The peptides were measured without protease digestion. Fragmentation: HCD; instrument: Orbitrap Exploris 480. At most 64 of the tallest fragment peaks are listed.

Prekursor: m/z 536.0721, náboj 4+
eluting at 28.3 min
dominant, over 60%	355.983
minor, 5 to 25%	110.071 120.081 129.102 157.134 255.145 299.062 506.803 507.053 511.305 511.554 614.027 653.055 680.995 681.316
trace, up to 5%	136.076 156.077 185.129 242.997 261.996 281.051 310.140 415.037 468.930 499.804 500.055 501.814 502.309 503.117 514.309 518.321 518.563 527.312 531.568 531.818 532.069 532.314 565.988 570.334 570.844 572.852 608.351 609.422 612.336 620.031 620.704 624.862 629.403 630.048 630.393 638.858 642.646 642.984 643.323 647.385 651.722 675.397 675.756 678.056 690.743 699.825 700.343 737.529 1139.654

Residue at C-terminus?
Residue: valine (V).

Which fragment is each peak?
immonium H (110.071), a2+ (157.134), b2+ (185.129), y2+ (255.145), b13+++ (468.930), y8++ (501.814), parent-H2O++++ (531.568), parent-NH3++++ (531.818), parent-NH3++++ iso1 (532.069), b11++ (570.334), y10++ (572.852), y11++ (629.403), b12++ (638.858), y17+++ (653.055), b18+++ (675.397), y18+++ (690.743), b11+ (1139.654)

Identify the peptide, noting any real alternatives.
ALKRAQSELAAHQKKILHV
Conf.: almost certain, 99%

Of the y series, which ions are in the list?
y2, y8, y10, y11, y17 and y18.

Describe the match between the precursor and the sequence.
Against the calculated m/z of 536.0721, the error is 0.0 ppm.

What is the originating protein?
Proteasome subunit alpha type-1 (PSMA1, P25786, Homo sapiens), residues 48 to 66.